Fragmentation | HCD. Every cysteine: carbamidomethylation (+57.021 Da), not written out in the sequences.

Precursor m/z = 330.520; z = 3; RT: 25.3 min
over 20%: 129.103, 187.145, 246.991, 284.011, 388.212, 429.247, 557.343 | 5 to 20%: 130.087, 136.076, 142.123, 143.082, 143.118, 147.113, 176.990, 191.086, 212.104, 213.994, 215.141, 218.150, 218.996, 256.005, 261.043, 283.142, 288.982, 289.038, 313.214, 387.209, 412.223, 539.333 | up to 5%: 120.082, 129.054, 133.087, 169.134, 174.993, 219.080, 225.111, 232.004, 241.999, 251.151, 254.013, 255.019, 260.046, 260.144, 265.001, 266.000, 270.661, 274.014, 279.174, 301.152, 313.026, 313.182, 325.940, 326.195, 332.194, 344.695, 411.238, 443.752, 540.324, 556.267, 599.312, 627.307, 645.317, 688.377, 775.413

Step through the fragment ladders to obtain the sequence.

The neutral mass calculated from the precursor m/z 330.520 and charge 3+ is 988.538 Da.

y-ion series, C-terminus onward, starting at 19.018 (water plus a proton):
y1 147.113: +128.095 = K
y2 218.150: +71.037 = A
y3 332.194: +114.044 = N
y4 429.247: +97.053 = P
y5 557.343: +128.096 = K
y6 688.377: +131.034 = M
y7 775.413: +87.036 = S
From: last y ion; to: whole peptide (MH+); difference: 214.13 = a mass that would fit L/I + T

Together the steps give <gap 214.13>SMKPNAK, with each open stretch written as its mass.

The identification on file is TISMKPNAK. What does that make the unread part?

TI weighs 214.132, for the gap of 214.13.
The whole peptide comes to 988.538 Da, against 988.538 measured.

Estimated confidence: 0.99
Fragment annotation: a2 187.15 | y4 429.25 | y1-H2O 129.10 | y7²⁺ 388.21 | y5 557.34 | int(SM-CO) 191.09 | y1 147.11 | y1-NH3 130.09 | b2 215.14 | int(PNA) 283.14 | y4-NH3 412.22 | y2 218.15 | int(PN) 212.10 | y4-H2O 411.24 | y3 332.19 | int(SM) 219.08 | y6 688.38 | y7 775.41 | y5²⁺ 279.17 | int(MK) 260.14 | y6²⁺ 344.70 | y5-NH3²⁺ 270.66